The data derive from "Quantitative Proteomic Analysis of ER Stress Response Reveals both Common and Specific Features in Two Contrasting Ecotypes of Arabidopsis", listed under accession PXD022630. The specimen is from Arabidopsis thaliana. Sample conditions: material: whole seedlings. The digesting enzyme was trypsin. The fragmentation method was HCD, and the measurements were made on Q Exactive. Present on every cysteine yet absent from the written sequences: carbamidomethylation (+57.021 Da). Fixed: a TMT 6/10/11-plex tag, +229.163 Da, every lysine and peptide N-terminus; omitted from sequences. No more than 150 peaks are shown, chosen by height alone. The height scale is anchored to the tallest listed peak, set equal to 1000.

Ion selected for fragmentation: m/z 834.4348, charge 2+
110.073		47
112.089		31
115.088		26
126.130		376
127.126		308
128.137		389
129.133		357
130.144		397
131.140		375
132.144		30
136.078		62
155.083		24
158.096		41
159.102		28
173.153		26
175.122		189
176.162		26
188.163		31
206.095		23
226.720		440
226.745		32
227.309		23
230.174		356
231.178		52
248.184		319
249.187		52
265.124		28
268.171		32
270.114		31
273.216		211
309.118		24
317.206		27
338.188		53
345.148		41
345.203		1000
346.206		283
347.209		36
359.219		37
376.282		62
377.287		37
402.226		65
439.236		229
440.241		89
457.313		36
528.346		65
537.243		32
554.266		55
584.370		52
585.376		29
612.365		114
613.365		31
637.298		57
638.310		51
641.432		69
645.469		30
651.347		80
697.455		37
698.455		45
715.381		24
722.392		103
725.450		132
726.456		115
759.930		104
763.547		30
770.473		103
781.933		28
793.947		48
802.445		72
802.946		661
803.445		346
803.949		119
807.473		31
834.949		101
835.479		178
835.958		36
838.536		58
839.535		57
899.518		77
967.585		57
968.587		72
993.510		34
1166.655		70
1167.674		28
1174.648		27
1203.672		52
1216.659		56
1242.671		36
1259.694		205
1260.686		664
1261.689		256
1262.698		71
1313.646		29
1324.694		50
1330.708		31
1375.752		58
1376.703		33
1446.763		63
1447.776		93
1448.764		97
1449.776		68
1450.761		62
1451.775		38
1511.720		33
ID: N[Deamidated]GPIILEM[Oxidation]DTYR
How sure: 99%
Formula: C70[13C]4H119N16[15N]O24S
Theoretical neutral mass: 1666.8439 Da
Error: +6.7 ppm
Intensity explained: 50%
Backbone bonds with an ion: 10 of 11
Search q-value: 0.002
Precursor neutral mass: 1666.855 Da
Residues the ladder does not order: P3-I4
Peak annotations: imm(R-NH3) at 112.089, reporter ion at 126.130, reporter ion at 127.126, reporter ion at 128.137, reporter ion at 129.133, reporter ion at 130.144, reporter ion at 131.140, reporter ion 13C at 132.144, imm(Y) at 136.078, y1-NH3+ at 158.096, y1+ at 175.122, cleaved tag at 230.174, cleaved tag 13C at 231.178, internal GPI at 268.171, a1+ at 317.206, y2+ at 338.188, b1+ at 345.203, b1+ 13C at 346.206, b1+ 13C2 at 347.209, b2+ at 402.226, y3+ at 439.236, y3+ 13C at 440.241, y4-NH3+ at 537.243, y4+ at 554.266, a4+ at 584.370, a4+ 13C at 585.376, b4+ at 612.365, b4+ 13C at 613.365, y5-CH4SO+ at 637.298, a5+ at 697.455, b5+ at 725.450, b5+ 13C at 726.456, p-CH4SO++ at 802.445, b6+ at 838.536, b6+ 13C at 839.535, b7+ at 967.585, y11-CH4SO+ at 1259.694, b10+ at 1330.708